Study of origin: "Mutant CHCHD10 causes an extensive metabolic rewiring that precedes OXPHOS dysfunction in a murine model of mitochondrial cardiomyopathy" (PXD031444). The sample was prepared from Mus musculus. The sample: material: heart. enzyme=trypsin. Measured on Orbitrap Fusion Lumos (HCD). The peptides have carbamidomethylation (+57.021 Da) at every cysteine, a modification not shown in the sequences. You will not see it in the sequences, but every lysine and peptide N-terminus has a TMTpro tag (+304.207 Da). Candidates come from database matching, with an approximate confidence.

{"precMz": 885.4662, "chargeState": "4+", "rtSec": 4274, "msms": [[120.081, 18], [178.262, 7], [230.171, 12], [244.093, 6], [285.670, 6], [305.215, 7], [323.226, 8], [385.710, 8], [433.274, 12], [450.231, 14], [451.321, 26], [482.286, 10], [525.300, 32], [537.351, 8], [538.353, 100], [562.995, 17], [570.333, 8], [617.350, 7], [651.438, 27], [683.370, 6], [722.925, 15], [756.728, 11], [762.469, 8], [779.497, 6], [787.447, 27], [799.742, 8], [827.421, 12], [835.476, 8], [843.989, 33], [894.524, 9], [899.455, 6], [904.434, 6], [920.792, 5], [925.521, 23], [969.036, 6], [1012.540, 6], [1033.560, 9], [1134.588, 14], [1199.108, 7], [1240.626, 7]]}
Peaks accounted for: y1 at 451.32, y2 at 538.35, y3 at 651.44, y4 at 779.50, y5 at 894.52, b1 at 433.27, b2 at 570.33, b2++ at 285.67, b4++ at 385.71, b5 at 899.46, b5++ at 450.23, b6 at 1012.54, b7++ at 722.93, b7+++ at 482.29, b8++ at 787.45, b8+++ at 525.30, b9++ at 843.99, b9+++ at 563.00, b10++ at 925.52, b10+++ at 617.35, b11++ at 969.04, b12++ at 1033.56, b14++ at 1134.59, b14+++ at 756.73, b15++ at 1199.11, b15+++ at 799.74, b18+++ at 920.79, y4-NH3 at 762.47, b9-NH3++ at 835.48, b16-H2O++ at 1240.63, int. DQ at 244.09, imm(F) at 120.08, intact tag at 305.22
Shortlist:
* QHAEEIKELYSESDETFDQISK (confident, 99%)
Calculated monoisotopic mass: 3537.8297 Da | Precursor mass error: +1.7 ppm | Share of listed intensity explained: 89% | Bond coverage: 18 of 21 | Protein's organism: Mus musculus